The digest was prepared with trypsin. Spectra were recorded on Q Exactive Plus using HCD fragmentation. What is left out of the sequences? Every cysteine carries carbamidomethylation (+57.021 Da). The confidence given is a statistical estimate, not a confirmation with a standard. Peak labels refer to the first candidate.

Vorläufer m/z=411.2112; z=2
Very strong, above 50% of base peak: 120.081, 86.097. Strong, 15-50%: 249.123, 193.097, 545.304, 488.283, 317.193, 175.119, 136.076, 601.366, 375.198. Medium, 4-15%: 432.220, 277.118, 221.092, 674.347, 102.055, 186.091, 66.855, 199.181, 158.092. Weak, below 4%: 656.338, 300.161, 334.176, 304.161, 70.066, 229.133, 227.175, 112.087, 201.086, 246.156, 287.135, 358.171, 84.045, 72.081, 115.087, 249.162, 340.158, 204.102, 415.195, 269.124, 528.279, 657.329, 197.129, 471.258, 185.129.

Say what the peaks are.
mz,ion
175.12,y1
246.16,y2
317.19,y3
432.22,y4
545.30,y5
674.35,y6
277.12,b2
158.09,y1-NH3
229.13,y2-NH3
415.20,y4-NH3
528.28,y5-NH3
656.34,y6-H2O
249.12,a2
84.05,immonium E-H2O
86.10,immonium L/I
102.06,immonium E
112.09,immonium R-NH3
120.08,immonium F

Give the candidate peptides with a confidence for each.
FELDAAR
Assignment confidence: high, 99%

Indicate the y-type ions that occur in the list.
y1, y2, y3, y4, y5 and y6.

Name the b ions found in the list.
b2.

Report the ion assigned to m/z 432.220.
That peak, m/z 432.220, is y4: the last 4 residues (DAAR), charge 1+.